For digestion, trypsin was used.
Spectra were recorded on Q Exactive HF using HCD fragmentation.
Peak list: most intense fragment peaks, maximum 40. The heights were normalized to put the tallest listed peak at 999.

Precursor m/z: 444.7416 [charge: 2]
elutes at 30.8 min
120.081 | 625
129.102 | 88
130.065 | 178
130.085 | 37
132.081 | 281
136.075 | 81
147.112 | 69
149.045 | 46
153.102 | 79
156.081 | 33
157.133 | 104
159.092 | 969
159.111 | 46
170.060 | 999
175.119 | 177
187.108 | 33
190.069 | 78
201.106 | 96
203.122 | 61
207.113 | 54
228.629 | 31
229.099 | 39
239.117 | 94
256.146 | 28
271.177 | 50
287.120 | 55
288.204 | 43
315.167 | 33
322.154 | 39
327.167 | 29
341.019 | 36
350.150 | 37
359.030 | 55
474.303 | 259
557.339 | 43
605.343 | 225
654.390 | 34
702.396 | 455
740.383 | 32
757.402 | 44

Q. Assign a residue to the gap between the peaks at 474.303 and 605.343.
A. The distance between the peaks is 131.040, which fits the residue mass of methionine (M), 131.040.

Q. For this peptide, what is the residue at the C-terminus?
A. Arginine (R).

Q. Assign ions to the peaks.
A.
ion	m/z
y1	175.119
y2	288.204
y4	474.303
y5	605.343
y6	702.396
y2-NH3	271.177
a2	256.146
Imm-W	159.092

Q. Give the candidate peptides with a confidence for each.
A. WPMSVIR [firm]

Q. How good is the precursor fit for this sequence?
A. Calculated m/z 444.7416 implies an error of -0.1 ppm.

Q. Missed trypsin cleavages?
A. It has none.